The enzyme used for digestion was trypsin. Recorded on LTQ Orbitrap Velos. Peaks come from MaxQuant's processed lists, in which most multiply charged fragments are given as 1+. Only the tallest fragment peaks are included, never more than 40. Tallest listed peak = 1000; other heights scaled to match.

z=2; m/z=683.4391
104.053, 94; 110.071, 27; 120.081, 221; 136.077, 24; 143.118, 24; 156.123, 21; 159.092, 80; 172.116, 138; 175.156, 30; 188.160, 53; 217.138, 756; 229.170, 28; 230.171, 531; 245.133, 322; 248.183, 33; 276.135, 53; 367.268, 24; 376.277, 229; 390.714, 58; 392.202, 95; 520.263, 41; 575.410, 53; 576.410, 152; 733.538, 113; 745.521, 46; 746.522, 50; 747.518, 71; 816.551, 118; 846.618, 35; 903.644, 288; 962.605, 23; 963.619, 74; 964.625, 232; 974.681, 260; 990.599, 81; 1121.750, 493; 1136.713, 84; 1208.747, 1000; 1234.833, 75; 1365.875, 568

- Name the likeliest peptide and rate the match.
    MIFAGIK[TMT6plex]K[TMT6plex] [0.99]

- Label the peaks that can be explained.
  104.053 immonium M, 120.081 immonium F, 217.138 a_2, 230.171 cleaved tag, 245.133 b_2, 276.135 internal FAG, 376.277 y_1, 392.202 b_3, 520.263 b_5, 733.538 y_2, 846.618 y_3, 903.644 y_4, 962.605 a_7, 974.681 y_5, 990.599 b_7, 1121.750 y_6, 1234.833 y_7, 1365.875 precursor

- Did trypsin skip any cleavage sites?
  1 in total, after K7.